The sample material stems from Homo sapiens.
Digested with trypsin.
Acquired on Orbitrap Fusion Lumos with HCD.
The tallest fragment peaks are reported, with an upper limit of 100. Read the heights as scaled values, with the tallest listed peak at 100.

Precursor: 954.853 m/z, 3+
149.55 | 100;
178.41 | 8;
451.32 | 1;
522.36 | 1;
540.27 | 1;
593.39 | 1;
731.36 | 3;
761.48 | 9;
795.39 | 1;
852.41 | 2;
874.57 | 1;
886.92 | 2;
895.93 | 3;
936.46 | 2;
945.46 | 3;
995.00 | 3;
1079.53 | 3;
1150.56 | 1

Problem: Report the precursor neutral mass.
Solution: Neutral mass = 3 × (m/z − 1.00728) = 2861.537 Da.

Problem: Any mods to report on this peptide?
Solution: Yes, report a TMTpro tag on the N-terminus and a TMTpro tag on K22.

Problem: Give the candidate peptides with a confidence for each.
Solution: (tmtpro)-SREESADAPVDQNSVVIPAAAK(tmtpro)
P(correct): 0.99
Runners-up: n/a

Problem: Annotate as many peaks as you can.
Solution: y1 +K(tmtpro) = 451.32 | y2 +A = 522.36 | y3 +A = 593.39 | y5 +PA = 761.48 | y6 +I = 874.57 | b7 = 1079.53 | b7^2 = 540.27 | b8 +A = 1150.56 | b11^2 +PVD = 731.36 | b12^2 +Q = 795.39 | b13^2 +N = 852.41 | b14^2 +S = 895.93 | b15^2 +V = 945.46 | b16^2 +V = 995.00 | b14-H2O^2 = 886.92 | b15-H2O^2 = 936.46